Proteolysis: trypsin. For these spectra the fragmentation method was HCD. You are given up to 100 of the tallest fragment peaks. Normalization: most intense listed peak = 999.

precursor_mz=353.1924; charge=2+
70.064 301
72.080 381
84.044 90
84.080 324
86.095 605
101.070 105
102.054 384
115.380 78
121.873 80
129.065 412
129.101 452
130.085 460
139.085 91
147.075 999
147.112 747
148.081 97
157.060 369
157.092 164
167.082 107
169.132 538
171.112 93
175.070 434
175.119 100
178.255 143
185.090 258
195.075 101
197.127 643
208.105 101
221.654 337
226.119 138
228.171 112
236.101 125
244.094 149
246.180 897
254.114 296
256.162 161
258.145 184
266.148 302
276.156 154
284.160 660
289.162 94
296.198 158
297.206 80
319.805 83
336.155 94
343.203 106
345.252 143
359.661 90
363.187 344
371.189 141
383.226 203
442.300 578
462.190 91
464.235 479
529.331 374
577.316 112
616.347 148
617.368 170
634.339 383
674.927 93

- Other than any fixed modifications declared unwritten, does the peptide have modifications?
  None to report.

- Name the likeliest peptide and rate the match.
  AGLTSEK 0.99

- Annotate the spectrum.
  84.044 immonium E-H2O, 84.080 immonium K-NH3, 86.095 immonium L/I, 101.070 a2, 102.054 immonium E, 129.065 b2, 129.101 y1-H2O, 130.085 y1-NH3, 147.112 y1, 258.145 y2-H2O, 276.156 y2, 289.162 y5++, 343.203 b4, 363.187 y3, 464.235 y4, 577.316 y5, 634.339 y6

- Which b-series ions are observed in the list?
  b2 and b4.